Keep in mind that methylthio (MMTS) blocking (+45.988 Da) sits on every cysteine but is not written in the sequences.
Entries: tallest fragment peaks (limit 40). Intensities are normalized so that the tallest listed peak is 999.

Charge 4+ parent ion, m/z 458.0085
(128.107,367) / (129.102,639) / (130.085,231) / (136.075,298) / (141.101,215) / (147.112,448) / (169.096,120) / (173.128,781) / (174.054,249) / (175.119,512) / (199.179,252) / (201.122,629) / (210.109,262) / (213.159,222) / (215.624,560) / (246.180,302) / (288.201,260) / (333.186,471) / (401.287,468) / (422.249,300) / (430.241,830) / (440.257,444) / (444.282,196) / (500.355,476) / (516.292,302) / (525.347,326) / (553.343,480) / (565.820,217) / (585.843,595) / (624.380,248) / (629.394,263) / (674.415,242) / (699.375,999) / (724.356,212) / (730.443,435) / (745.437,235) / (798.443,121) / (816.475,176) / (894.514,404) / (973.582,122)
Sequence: RPVSIAAAQHVPTAPASR
ID confidence: 0.99
Lower-ranked matches: none close
Monoisotopic mass: 1828.0068 Da
Mass error: -1.0 ppm
Explained intensity: 42%
Bonds covered: 9 of 17
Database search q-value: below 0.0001
Protein: Myosin-5 (MYO5, Q04439)
Species: Saccharomyces cerevisiae
Observed mass: 1828.005 Da
Order not shown by the fragments: R1-S4, A7-Q9, P12-A14, A16-S17
Interpreted peaks:
* 175.12 = y1
* 215.62 = y4 2+
* 333.19 = y3
* 422.25 = b4-H2O
* 430.24 = y4
* 440.26 = b4
* 516.29 = b10 2+
* 525.35 = a5
* 553.34 = b5
* 565.82 = b11 2+
* 624.38 = b6
* 699.38 = y7
* 798.44 = y8
* 894.51 = b9

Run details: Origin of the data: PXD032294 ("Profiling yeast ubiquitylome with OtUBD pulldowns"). The sample is from Saccharomyces cerevisiae. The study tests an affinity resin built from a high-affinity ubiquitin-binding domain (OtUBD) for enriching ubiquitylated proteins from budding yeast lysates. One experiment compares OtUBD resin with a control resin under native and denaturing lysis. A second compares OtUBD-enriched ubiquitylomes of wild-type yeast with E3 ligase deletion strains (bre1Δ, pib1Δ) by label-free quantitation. Sample conditions: material: whole cell lysate, affinity pulldown eluate; medium: YPD; time: mid-exponential phase. The digestion used trypsin. Measured on Q Exactive.